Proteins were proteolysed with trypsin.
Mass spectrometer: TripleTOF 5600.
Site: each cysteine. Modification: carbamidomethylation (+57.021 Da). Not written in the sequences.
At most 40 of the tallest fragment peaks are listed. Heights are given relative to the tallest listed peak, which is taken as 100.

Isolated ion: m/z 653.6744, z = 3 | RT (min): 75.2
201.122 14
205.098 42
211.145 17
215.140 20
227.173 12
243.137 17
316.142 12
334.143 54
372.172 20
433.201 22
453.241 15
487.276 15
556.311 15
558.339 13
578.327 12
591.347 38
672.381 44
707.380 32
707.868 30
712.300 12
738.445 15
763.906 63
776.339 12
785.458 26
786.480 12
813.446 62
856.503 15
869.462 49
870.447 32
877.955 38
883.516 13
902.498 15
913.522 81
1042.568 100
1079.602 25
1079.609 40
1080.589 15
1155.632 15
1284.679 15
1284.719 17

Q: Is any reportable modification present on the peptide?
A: None to report.

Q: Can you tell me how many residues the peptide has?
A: Peptide length = 18 residues.

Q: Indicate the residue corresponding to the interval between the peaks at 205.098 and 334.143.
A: The gap comes to 129.045. The residue that fits is glutamate (E), residue mass 129.043.

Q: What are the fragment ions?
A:
- y5, 558.339
- y6, 672.381
- y7, 785.458
- y8, 856.503
- y9, 913.522
- y10, 1042.568
- y11, 1155.632
- y11^2, 578.327
- y12, 1284.679
- y13^2, 707.380
- y14^2, 763.906
- y15^2, 813.446
- y16^2, 877.955
- b2, 205.098
- b3, 334.143
- b4, 433.201
- y16-NH3^2, 869.462

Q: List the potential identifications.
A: GFEVLEEIEGAINASRPK
Estimated probability: 99%

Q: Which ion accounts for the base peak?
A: m/z 1042.568: y10, the last 10 residues (EGAINASRPK), charge 1+.

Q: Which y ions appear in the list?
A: y5, y6, y7, y8, y9, y10, y11, y12, y13, y14, y15 and y16.